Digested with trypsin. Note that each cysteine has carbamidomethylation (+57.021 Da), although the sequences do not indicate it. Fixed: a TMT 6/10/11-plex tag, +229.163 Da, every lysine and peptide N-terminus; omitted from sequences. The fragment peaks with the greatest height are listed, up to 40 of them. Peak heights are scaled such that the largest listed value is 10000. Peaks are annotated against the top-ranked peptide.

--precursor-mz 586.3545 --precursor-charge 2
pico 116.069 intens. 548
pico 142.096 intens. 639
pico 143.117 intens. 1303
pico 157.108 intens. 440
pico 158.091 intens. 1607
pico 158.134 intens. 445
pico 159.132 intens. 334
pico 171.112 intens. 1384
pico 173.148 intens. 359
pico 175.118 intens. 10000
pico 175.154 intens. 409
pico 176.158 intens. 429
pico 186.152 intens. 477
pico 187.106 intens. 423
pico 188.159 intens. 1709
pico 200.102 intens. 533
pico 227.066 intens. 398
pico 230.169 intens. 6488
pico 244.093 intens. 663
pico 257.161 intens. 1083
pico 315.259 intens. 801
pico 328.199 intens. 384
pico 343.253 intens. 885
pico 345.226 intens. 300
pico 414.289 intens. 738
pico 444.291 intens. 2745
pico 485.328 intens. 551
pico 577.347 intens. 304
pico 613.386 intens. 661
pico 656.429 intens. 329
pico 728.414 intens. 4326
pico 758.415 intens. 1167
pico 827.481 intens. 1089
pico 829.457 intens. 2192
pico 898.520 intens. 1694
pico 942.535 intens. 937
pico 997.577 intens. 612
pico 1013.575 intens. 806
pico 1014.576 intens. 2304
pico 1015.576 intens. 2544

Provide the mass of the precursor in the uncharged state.
A neutral mass of 1170.694 Da follows from (m/z − 1.00728) × 2.

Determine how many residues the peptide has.
It has 9 residues.

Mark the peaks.
175.118 y(1)
345.226 y(3)
444.291 y(4)
758.415 y(7)
829.457 y(8)
343.253 b(1)
414.289 b(2)
485.328 b(3)
613.386 b(4)
728.414 b(5)
827.481 b(6)
898.520 b(7)
997.577 b(8)
157.108 y(1)-H2O
158.091 y(1)-NH3
257.161 y(2)-NH3
328.199 y(3)-NH3
315.259 a(1)
577.347 p-H2O^2
143.117 internal VA-CO
171.112 internal VA
200.102 internal AQ
244.093 internal QD
230.169 tag ion

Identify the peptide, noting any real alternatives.
LAAQDVAVR
Probability correct: 0.99
Other contenders: none close

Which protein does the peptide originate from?
Ribosomal protein (HaLaN_06553, A0A699Z6L1, Haematococcus lacustris), residues 74 to 82.

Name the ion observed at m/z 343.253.
That peak, m/z 343.253, is b(1): the first residue (L), charge 1+.

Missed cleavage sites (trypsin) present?
No missed sites.